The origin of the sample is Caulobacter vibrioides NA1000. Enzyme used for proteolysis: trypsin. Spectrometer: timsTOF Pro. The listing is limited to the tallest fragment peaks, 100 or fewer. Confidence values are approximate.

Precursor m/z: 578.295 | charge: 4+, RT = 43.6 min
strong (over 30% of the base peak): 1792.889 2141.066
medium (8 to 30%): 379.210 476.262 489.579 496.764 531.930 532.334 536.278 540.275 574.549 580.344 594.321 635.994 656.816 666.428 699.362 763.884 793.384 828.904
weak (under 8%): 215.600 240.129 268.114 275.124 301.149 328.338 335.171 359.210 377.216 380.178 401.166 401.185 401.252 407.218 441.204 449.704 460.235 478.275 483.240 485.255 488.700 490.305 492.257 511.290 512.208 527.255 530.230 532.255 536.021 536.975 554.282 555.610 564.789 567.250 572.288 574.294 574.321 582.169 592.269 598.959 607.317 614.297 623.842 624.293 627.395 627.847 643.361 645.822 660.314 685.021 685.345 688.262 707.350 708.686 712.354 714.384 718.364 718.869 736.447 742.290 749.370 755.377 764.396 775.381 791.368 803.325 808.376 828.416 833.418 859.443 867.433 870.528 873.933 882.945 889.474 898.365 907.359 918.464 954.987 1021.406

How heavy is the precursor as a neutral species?
Neutral mass: 2309.151 Da; formula: (m/z − 1.00728) × 4.

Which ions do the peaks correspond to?
y3+ = 379.210, y4+ = 476.262, internal-SFIH = 485.255, y16+++ = 635.994, y11++ = 656.816, y17+++ = 685.021, y12++ = 707.350, y13-NH3++ = 755.377, y13++ = 763.884, y7+ = 791.368, y14++ = 828.416, b15-NH3++ = 873.933, y15+ = 1792.889

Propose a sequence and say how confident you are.
GLSFIHELTHIRDDEAPGFR
Match probability: 99%
Other candidates: nothing close